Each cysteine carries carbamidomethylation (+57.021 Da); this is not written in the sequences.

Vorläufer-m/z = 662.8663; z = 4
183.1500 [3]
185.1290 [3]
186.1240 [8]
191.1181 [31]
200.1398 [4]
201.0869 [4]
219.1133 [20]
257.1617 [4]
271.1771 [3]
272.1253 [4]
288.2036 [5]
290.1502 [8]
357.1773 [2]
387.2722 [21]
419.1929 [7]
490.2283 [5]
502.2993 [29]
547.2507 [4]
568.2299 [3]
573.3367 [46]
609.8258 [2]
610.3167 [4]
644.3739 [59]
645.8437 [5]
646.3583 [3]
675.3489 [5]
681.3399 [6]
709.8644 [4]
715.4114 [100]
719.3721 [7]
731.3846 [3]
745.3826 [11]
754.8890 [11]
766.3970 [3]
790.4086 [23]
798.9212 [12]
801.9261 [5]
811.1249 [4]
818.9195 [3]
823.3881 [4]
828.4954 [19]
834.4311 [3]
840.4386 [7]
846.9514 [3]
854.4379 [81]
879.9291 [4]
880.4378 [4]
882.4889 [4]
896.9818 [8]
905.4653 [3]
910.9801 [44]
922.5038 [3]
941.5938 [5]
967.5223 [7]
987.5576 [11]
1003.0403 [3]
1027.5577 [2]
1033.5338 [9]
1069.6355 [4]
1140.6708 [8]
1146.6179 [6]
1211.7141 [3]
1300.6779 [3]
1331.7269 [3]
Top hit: AFAEAGKPIAAICHAAQLLAAADVIR
Confidence in the match: firm, 99%
Error: +3.5 ppm; Intensity explained: 82%; Bonds covered: 20 of 25; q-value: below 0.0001; Measured neutral mass: 2647.436 Da; Order not fixed by the main ion series: A1-F2, P8-I9, I12-C13, I25-R26
Peak annotations: {"185.1290": "int. IA", "186.1240": "int. GK", "191.1181": "a2", "201.0869": "int. AE", "219.1133": "b2", "257.1617": "int. AGK", "271.1771": "y2-NH3", "272.1253": "int. AEA", "288.2036": "y2", "290.1502": "b3", "357.1773": "int. AADV", "387.2722": "y3", "419.1929": "b4", "490.2283": "b5", "502.2993": "y4", "547.2507": "b6", "573.3367": "y5", "644.3739": "y6", "675.3489": "b7", "715.4114": "y7", "719.3721": "b14²⁺", "754.8890": "b15²⁺", "790.4086": "b16²⁺", "828.4954": "y8", "854.4379": "b17²⁺", "882.4889": "y17²⁺", "910.9801": "b18²⁺", "967.5223": "b19²⁺", "987.5576": "y19²⁺", "1003.0403": "b20²⁺", "1027.5577": "b11", "1069.6355": "y10", "1140.6708": "y11", "1211.7141": "y12", "1300.6779": "b13"}

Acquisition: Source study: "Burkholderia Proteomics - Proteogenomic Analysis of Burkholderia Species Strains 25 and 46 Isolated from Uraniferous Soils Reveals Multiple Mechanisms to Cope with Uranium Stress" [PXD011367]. The sample was obtained from Burkholderia sp. H5.7(2011). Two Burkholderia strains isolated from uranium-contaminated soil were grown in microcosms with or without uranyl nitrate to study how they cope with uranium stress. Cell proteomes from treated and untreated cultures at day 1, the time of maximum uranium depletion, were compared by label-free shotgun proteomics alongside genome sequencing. Sample conditions: strain: SRS-46; genome: SAMN08567954; material: cells; treatment: uranyl nitrate; dose: 1000 µM uranium; time: 1 day; medium: 4 M medium with 0.04% yeast extract. Digestion was done with trypsin. Instrument = Q Exactive.